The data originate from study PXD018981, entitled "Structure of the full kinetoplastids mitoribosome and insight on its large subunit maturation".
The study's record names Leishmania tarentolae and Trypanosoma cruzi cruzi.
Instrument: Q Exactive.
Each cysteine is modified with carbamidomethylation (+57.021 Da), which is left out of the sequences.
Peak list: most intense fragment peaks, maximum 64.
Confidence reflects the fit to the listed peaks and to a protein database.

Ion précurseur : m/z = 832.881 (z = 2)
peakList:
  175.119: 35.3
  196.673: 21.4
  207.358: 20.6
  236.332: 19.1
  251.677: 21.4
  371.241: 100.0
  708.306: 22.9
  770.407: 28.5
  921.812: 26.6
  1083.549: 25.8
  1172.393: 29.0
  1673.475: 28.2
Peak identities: none
Peptide matches: none found